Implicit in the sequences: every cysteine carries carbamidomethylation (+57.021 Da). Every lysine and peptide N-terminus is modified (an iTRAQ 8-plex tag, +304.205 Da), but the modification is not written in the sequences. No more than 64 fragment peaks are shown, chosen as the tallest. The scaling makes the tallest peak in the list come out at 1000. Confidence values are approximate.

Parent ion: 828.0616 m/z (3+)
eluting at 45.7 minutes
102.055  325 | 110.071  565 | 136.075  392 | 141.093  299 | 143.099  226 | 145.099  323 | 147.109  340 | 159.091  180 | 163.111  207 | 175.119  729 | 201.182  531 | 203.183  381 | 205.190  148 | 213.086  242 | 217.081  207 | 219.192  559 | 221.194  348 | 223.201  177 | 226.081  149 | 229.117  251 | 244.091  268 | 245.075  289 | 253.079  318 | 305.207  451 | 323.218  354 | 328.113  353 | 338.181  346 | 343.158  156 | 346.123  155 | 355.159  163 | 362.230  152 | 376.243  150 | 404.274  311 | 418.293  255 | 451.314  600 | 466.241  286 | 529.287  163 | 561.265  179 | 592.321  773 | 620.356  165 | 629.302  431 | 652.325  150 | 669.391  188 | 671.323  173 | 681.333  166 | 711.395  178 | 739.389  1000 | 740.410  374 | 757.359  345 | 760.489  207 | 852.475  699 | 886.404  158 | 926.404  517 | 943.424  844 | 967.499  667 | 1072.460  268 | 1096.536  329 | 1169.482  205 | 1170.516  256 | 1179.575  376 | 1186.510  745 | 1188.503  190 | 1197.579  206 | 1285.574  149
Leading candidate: GTEFLDETVNEGEQYQYR
Certainty: 99%
Calculated mass: 2481.1603 Da
Cleavages seen: 16 of 17
Species: Penaeus vannamei
Neutral mass: 2481.163 Da
Labelled peaks:
| m/z | ion |
|---|---|
| 102.06 | immonium E |
| 136.08 | immonium Y |
| 175.12 | y1 |
| 217.08 | internal DE-28 |
| 226.08 | internal NE-18 |
| 229.12 | internal LD |
| 244.09 | internal NE |
| 245.08 | internal DE |
| 328.11 | internal DET-18 |
| 338.18 | y2 |
| 343.16 | internal VNE |
| 346.12 | internal DET |
| 362.23 | b1 |
| 466.24 | y3 |
| 592.32 | b3 |
| 629.30 | y4 |
| 711.40 | a4 |
| 739.39 | b4 |
| 757.36 | y5 |
| 852.48 | b5 |
| 886.40 | y6 |
| 926.40 | y7-17 |
| 943.42 | y7 |
| 967.50 | b6 |
| 1072.46 | y8 |
| 1096.54 | b7 |
| 1169.48 | y9-17 |
| 1179.58 | b8-18 |
| 1186.51 | y9 |
| 1197.58 | b8 |
| 1285.57 | y10 |

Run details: Species of origin: Penaeus vannamei. Conditions of this sample: material: hepatopancreas; treatment: white spot syndrome virus infection; time: 12 h post infection. Protease used: trypsin. Instrument used: Q Exactive HF.